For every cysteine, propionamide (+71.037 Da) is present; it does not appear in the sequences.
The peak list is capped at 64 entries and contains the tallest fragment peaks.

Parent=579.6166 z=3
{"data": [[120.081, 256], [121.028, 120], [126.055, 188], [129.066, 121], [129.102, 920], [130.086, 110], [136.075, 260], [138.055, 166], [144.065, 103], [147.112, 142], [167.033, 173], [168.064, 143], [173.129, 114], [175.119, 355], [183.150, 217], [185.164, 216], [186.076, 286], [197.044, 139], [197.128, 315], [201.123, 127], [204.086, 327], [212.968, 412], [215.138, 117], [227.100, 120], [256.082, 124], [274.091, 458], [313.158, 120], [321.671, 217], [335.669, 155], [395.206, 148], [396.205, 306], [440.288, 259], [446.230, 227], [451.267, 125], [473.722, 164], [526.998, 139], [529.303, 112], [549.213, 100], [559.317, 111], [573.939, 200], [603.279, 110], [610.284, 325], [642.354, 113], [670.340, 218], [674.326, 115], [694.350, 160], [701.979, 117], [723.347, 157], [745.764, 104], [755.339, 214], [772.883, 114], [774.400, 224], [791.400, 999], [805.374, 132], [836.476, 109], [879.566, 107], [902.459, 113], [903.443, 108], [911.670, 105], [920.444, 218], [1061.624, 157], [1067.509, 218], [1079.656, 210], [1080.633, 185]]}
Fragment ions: 175.12 y1 +R, 451.27 y3 +YI, 694.35 y5 +NE, 791.40 y6 +P, 396.21 y6^2, 920.44 y7 +E, 1067.51 y8 +F, 755.34 y12^2, 670.34 b6, 335.67 b6^2, 473.72 b8^2 +FE, 573.94 prec-NH3^3, 120.08 imm. F, 136.08 imm. Y
Candidate peptides:
1) KVAM(+15.99)SHFEPNEYIR | near certain
Modifications: oxidation on M4 | Elemental formula: C77H117N21O23S | Calculated mass: 1735.8352 Da | Explained intensity: 30% | Bonds covered: 7 of 13 | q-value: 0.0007 | Protein match: Aconitate hydratase, mitochondrial (ACO2, P20004) | Taxon: Bos taurus | Precursor neutral mass: 1735.828 Da

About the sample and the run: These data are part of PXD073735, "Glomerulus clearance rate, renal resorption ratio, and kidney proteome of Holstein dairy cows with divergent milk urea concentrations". Source organism: Bos taurus. Protease: trypsin. Spectra from Q Exactive HF.